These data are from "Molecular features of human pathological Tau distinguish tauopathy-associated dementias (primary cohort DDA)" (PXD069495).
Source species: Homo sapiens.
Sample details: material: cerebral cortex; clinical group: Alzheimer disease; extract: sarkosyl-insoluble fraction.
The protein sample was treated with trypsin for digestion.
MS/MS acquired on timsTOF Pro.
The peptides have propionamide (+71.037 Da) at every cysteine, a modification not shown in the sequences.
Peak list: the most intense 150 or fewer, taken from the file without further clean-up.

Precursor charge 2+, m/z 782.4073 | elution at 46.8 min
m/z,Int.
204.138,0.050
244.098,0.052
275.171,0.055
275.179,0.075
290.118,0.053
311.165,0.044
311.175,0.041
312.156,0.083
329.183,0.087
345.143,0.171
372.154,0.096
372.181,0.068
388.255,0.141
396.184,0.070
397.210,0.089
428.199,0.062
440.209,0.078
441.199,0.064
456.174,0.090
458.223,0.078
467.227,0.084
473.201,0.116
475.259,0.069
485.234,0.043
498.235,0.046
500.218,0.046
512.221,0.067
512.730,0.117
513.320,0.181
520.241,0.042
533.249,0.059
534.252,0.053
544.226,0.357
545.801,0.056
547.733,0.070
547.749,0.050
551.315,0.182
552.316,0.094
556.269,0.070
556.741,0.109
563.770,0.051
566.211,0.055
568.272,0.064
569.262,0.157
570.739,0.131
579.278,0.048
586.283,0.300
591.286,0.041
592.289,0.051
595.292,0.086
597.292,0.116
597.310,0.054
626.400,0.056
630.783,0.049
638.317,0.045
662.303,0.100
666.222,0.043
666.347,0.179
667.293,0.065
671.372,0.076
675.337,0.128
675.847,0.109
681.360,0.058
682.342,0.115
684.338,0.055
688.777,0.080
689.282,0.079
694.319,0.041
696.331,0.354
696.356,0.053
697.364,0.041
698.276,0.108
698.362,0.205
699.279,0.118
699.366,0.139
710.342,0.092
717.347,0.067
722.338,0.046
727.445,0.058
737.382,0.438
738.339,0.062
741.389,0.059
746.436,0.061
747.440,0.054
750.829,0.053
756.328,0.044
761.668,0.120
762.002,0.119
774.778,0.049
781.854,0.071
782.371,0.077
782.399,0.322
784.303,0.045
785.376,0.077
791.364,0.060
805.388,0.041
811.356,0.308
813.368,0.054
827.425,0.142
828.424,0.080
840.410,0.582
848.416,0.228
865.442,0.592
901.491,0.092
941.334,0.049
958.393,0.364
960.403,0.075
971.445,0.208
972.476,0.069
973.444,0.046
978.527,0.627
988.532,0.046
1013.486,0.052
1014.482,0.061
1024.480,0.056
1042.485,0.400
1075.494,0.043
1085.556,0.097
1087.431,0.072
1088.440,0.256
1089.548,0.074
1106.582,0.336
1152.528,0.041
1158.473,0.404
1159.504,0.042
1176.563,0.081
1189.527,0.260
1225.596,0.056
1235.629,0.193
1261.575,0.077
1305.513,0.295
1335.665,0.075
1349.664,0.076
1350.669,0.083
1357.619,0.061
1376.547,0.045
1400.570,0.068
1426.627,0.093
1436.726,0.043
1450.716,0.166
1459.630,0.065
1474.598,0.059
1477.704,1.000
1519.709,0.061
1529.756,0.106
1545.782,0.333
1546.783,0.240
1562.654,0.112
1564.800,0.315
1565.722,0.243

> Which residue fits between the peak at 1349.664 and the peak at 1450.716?
Difference 101.052, in line with threonine (T) (residue mass 101.048).

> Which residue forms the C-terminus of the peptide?
K, lysine.

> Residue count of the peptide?
Its length is 14 residues.

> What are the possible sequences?
ITNEQLQADYLAGK
Confidence: almost certain

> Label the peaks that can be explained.
y2 at 204.14, y3 at 275.17, y4 at 388.26, y5 at 551.32, y6 at 666.35, y7 at 737.38, y8 at 865.44, y9 at 978.53, y10 at 1106.58, y11 at 1235.63, y12 at 1349.66, y12^2 at 675.34, y13 at 1450.72, b3 at 329.18, b4 at 458.22, b5 at 586.28, b7 at 827.43, b9 at 1013.49, b10 at 1176.56, y8-NH3 at 848.42, y10-NH3 at 1089.55, y13-NH3^2 at 717.35, b3-H2O at 311.18, b3-NH3 at 312.16, b4-H2O at 440.21, b4-NH3 at 441.20, b5-H2O at 568.27, b5-NH3 at 569.26, b6-H2O at 681.36, b6-NH3 at 682.34, p^2 at 782.40, int. TNE at 345.14, int. NEQ at 372.15, int. TNEQ at 473.20, int. NEQL at 485.23, y5 M+1 at 552.32, b7 M+1 at 828.42, b9 M+1 at 1014.48, y12 M+1 at 1350.67

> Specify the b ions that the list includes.
b3, b4, b5, b7, b9 and b10.

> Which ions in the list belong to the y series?
y2, y3, y4, y5, y6, y7, y8, y9, y10, y11, y12 and y13.

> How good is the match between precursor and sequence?
Calc. m/z 782.4043, error +3.8 ppm.

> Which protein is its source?
Cilia- and flagella-associated protein 263 (CFAP263, Q9H0I3), residues 364 to 377.